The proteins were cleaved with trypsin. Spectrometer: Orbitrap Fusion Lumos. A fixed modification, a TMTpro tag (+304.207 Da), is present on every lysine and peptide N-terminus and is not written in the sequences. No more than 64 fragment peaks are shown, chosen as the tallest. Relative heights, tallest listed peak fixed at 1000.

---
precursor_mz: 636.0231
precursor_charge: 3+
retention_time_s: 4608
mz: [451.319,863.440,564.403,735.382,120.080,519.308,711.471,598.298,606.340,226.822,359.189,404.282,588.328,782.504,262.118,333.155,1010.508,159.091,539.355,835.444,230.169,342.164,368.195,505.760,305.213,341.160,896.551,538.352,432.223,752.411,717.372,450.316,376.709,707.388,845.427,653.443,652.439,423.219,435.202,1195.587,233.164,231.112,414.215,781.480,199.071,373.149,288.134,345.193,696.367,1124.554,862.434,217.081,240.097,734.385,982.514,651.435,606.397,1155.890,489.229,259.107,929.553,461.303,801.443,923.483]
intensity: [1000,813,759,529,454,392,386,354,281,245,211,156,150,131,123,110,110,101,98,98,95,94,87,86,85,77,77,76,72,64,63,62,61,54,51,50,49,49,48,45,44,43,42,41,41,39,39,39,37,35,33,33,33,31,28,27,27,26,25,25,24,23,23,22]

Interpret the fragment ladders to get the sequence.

The precursor is at m/z 636.0231, its charge is 3+, and its neutral mass is 1905.047 Da.

The y series is read from the C-terminus and starts from water plus a proton (19.018):
y1 451.319: +432.301 = K(+304.21)
y2 564.403: +113.084 = L/I
y3 711.471: +147.068 = F
y4 782.504: +71.033 = A
y5 896.551: +114.047 = N
Final y -> MH+: 1009.50 = a gap, not read here

The b ladder begins at 1.007 (a proton) and is read from the N-terminus:
b1 404.282: +403.275 = V with the terminal +304.21
b2 519.308: +115.026 = D
b3 606.340: +87.032 = S
b4 735.382: +129.042 = E
b5 863.440: +128.058 = Q
b6 1010.508: +147.068 = F
b7 1124.554: +114.046 = N
b8 1195.587: +71.033 = A
Step from the final b ion to the whole peptide (MH+ - H2O): 692.46 = a gap, not read here

VDSEQFNAFIK is the matched peptide, and its calculated mass is 1905.049 Da. Telling L from I takes more than these masses.

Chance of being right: 0.99
Annotated peaks: 451.32 [y(1)]; 564.40 [y(2)]; 711.47 [y(3)]; 782.50 [y(4)]; 896.55 [y(5)]; 404.28 [b(1)]; 519.31 [b(2)]; 606.34 [b(3)]; 735.38 [b(4)]; 863.44 [b(5)]; 1010.51 [b(6)]; 1124.55 [b(7)]; 1195.59 [b(8)]; 588.33 [b(3)-H2O]; 717.37 [b(4)-H2O]; 845.43 [b(5)-H2O]; 707.39 [a(4)]; 835.44 [a(5)]; 982.51 [a(6)]; 199.07 [int SE-H2O]; 217.08 [int SE]; 262.12 [int FN]; 333.16 [int FNA]; 120.08 [imm. F]; 305.21 [intact tag]